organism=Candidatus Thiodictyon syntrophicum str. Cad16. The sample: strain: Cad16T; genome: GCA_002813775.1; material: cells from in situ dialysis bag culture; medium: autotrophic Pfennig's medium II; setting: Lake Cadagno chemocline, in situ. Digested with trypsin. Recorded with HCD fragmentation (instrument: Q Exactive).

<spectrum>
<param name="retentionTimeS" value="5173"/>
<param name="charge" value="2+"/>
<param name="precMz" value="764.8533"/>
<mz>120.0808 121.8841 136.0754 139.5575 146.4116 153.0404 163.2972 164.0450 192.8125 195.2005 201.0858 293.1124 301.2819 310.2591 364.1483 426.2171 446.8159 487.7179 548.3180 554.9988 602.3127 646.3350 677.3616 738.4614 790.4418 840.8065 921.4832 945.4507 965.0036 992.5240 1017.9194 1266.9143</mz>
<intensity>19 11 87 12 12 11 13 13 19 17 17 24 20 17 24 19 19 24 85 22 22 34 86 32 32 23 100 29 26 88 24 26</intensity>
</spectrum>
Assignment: EDYEAMIEPYLR
Confidence: 0.90
Lower-ranked matches: none
Modifications: none
Calculated mass: 1527.6915 Da
Precursor error: +0.3 ppm
Bond coverage: 5 of 11
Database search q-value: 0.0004
Source protein: Heat-shock protein Hsp70 (THSYN_18600, A0A2K8UBF4)
Measured neutral mass: 1527.692 Da
Peaks accounted for: 548.3180 is y4; 677.3616 is y5; 790.4418 is y6; 921.4832 is y7; 992.5240 is y8; 201.0858 is int(EA); 293.1124 is int(YE); 364.1483 is int(YEA); 136.0754 is imm. Y